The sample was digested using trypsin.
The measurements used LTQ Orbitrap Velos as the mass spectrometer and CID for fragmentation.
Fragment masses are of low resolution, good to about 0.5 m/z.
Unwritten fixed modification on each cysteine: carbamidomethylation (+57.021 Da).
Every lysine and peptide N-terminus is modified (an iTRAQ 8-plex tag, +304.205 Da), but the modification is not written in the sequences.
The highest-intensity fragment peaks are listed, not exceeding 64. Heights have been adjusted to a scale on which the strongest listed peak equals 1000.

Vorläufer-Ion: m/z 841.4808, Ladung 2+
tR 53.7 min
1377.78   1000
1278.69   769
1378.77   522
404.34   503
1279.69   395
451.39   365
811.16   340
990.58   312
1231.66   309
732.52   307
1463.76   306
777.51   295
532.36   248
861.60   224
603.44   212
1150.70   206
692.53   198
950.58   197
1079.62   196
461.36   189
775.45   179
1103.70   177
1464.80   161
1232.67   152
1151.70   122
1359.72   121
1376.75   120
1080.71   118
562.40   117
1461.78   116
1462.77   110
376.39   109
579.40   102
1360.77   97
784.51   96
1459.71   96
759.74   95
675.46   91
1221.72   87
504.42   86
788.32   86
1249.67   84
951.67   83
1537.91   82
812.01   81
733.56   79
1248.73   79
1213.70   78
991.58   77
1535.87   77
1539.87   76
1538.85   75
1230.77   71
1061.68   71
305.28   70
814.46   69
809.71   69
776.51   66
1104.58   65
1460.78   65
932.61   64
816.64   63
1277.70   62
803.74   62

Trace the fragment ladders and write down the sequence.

The neutral mass calculated from the precursor m/z 841.4808 and charge 2+ is 1680.947 Da.

With water plus a proton (19.018) as the starting point, the y ladder from the C-terminus reads:
y1 451.39: +432.37 = K(+304.21)
y2 579.40: +128.01 = Q
y3 692.53: +113.13 = L/I
y5 950.58: +258.05 = tentatively E + E
y6 1079.62: +129.04 = E
y7 1150.70: +71.08 = A
y8 1221.72: +71.02 = A
y9 1278.69: +56.97 = G
From the last y ion up to MH+: 403.26 = V with the terminal +304.21

b ions, from the N-terminus, starting at a proton (1.007):
b1 404.34: +403.33 = V with the terminal +304.21
b2 461.36: +57.02 = G
b3 532.36: +71.00 = A
b4 603.44: +71.08 = A
b5 732.52: +129.08 = E
b6 861.60: +129.08 = E
b7 990.58: +128.98 = E
b8 1103.70: +113.12 = L/I
b9 1231.66: +127.96 = Q
Step from the final b ion to the whole peptide (MH+ - H2O): 432.28 = K(+304.21)

The spectrum is assigned to VGAAEEELQK, calculated mass 1680.951 Da. The mass differences alone cannot distinguish L from I.

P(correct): 99%
Labelled peaks:
376.39  a1
404.34  b1
451.39  y1
461.36  b2
504.42  a3
532.36  b3
562.40  y2-NH3
579.40  y2
603.44  b4
675.46  y3-NH3
692.53  y3
732.52  b5
733.56  b5 iso1
861.60  b6
932.61  y5-H2O
950.58  y5
951.67  y5 iso1
990.58  b7
991.58  b7 iso1
1061.68  y6-H2O
1079.62  y6
1080.71  y6 iso1
1103.70  b8
1104.58  b8 iso1
1150.70  y7
1151.70  y7 iso1
1213.70  b9-H2O
1221.72  y8
1231.66  b9
1232.67  b9 iso1
1278.69  y9
1279.69  y9 iso1